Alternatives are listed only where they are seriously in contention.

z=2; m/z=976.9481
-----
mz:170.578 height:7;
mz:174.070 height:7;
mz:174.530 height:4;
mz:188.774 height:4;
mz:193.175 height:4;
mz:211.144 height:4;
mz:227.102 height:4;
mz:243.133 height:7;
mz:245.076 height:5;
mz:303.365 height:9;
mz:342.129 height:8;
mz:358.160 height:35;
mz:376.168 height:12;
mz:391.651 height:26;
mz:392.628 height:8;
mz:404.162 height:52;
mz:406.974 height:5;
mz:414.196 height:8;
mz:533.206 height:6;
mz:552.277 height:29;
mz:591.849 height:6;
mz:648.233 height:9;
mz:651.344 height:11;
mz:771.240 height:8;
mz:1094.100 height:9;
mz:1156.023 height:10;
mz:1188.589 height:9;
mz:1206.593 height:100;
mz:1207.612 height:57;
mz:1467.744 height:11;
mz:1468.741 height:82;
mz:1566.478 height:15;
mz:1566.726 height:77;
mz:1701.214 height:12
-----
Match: C(+39.99)FLEDVPEDTLVAGNYK
Confidence: about even, 40%
Could also be: other [about even, 60%]
Neutral mass: 1951.882 Da
Peak labels:
-----
mz:170.578 height:7 id:none;
mz:174.070 height:7 id:none;
mz:174.530 height:4 id:none;
mz:188.774 height:4 id:none;
mz:193.175 height:4 id:none;
mz:211.144 height:4 id:none;
mz:227.102 height:4 id:none;
mz:243.133 height:7 id:none;
mz:245.076 height:5 id:none;
mz:303.365 height:9 id:none;
mz:342.129 height:8 id:internal PED;
mz:358.160 height:35 id:internal LED;
mz:376.168 height:12 id:a3;
mz:391.651 height:26 id:none;
mz:392.628 height:8 id:none;
mz:404.162 height:52 id:b3;
mz:406.974 height:5 id:none;
mz:414.196 height:8 id:none;
mz:533.206 height:6 id:b4;
mz:552.277 height:29 id:y5;
mz:591.849 height:6 id:none;
mz:648.233 height:9 id:b5;
mz:651.344 height:11 id:y6;
mz:771.240 height:8 id:none;
mz:1094.100 height:9 id:none;
mz:1156.023 height:10 id:none;
mz:1188.589 height:9 id:y11-H2O;
mz:1206.593 height:100 id:y11;
mz:1207.612 height:57 id:none;
mz:1467.744 height:11 id:none;
mz:1468.741 height:82 id:none;
mz:1566.478 height:15 id:none;
mz:1566.726 height:77 id:none;
mz:1701.214 height:12 id:none
-----

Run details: The sample was obtained from Schistosoma mansoni. Peptides were produced with trypsin as the protease. MS used: Q Exactive HF.